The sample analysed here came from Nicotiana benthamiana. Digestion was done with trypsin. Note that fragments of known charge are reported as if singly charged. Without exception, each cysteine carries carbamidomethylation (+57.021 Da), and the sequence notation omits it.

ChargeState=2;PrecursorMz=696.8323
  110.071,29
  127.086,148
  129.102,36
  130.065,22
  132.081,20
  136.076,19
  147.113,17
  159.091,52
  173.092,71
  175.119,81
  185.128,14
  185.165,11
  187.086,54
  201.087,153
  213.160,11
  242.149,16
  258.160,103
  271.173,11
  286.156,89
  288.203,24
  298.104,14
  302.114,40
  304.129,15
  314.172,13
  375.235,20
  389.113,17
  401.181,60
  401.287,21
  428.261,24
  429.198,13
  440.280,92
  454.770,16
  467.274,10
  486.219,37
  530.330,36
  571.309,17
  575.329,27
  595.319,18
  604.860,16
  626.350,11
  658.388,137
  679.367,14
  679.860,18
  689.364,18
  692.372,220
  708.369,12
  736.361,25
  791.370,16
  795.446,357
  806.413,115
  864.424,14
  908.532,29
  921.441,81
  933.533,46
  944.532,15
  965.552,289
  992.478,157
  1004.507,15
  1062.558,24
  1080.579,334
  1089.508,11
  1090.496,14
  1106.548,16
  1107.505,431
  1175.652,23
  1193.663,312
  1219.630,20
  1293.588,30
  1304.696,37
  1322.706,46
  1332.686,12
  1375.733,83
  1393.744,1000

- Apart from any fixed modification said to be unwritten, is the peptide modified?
  The answer is no.

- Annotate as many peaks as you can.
  y(10) at 1107.505 | y(6) at 692.372 | y(9) at 992.478 | y(7) at 806.413 | a(2) at 258.160 | b(2) at 286.156 | y(8) at 921.441 | y(1) at 175.119 | b(3) at 401.181 | W immonium at 159.091 | y(11) at 1293.588 | y(2) at 288.203 | y(3) at 375.235 | Y immonium at 136.076 | y(5) at 595.319 | y(2)-NH3 at 271.173

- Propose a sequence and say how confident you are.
  VWDADNPGYSLR
Confidence: firm, 99%

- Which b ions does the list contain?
  b2 and b3.

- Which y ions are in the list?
  y1, y2, y3, y5, y6, y7, y8, y9, y10 and y11.

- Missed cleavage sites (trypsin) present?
  Zero.

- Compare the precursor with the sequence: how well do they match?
  The calculated m/z equals 696.8308; accordingly, the error equals +2.2 ppm.